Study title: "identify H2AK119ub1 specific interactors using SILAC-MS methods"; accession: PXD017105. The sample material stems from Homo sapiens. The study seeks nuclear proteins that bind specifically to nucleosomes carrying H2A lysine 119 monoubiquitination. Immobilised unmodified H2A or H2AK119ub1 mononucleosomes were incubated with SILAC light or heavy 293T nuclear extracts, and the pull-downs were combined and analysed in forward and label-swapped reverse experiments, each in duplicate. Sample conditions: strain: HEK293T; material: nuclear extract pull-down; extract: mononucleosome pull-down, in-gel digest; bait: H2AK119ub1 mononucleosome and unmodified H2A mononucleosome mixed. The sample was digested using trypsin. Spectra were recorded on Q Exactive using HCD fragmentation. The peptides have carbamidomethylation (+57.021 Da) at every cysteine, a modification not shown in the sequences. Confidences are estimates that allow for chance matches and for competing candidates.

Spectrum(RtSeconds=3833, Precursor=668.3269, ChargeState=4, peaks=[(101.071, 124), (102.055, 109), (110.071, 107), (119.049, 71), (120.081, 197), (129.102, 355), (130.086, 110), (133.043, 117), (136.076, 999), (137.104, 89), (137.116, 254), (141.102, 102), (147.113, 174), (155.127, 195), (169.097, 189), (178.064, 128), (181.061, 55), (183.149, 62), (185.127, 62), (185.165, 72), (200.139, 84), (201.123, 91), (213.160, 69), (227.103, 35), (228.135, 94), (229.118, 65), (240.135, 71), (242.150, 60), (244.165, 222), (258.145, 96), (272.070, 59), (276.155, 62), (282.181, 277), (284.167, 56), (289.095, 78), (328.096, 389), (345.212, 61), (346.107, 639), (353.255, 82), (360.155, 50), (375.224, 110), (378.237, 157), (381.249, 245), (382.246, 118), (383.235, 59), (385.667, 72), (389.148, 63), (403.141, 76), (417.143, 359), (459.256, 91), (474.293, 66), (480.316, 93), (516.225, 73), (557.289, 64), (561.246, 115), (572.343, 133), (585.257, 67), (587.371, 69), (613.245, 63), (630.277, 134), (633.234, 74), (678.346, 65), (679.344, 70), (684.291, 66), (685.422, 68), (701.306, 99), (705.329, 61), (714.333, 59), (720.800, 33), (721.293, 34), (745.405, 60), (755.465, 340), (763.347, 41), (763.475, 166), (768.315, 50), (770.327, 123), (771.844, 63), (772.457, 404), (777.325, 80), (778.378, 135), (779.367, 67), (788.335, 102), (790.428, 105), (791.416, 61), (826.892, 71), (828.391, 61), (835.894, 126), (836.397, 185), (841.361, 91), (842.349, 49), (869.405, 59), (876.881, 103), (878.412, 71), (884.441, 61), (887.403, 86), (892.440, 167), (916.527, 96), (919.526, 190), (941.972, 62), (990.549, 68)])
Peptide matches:
1. KEEENASVIDSAELQAYPALVVEK plus a calcium ion in place of two protons (+37.947 Da), site not determined, probability 0.90
Protein: DNA-dependent protein kinase catalytic subunit (PRKDC, P78527); Observed mass: 2669.278 Da
Fragment matches:
| m/z | ion |
|---|---|
| 101.071 | Imm-Q |
| 102.055 | Imm-E |
| 129.102 | y(1)-H2O |
| 130.086 | y(1)-NH3 |
| 136.076 | Imm-Y |
| 147.113 | y(1) |
| 240.135 | b(2)-H2O |
| 258.145 | b(2) |
| 276.155 | y(2) |
| 282.181 | int. PAL |
| 375.224 | y(3) |
| 378.237 | y(7) 2+ |
| 381.249 | int. PALV |
| 385.667 | b(7)-H2O 2+ |
| 474.293 | y(4) |
| 480.316 | int. PALVV |
| 516.225 | b(4) |
| 587.371 | y(5) |
| 613.245 | b(5)-NH3 |
| 630.277 | b(5) |
| 684.291 | b(6)-NH3 |
| 701.306 | b(6) |
| 720.800 | b(13) 2+ |
| 755.465 | y(7) |
| 770.327 | b(7)-H2O |
| 777.325 | b(14) 2+ |
| 778.378 | y(14) 2+ |
| 788.335 | b(7) |
| 826.892 | y(15)-H2O 2+ |
| 835.894 | y(15) 2+ |
| 836.397 | y(15) 2+ isotope |
| 841.361 | b(15) 2+ |
| 869.405 | b(8)-H2O |
| 876.881 | b(16) 2+ |
| 887.403 | b(8) |
| 892.440 | y(16) 2+ |
| 941.972 | y(17) 2+ |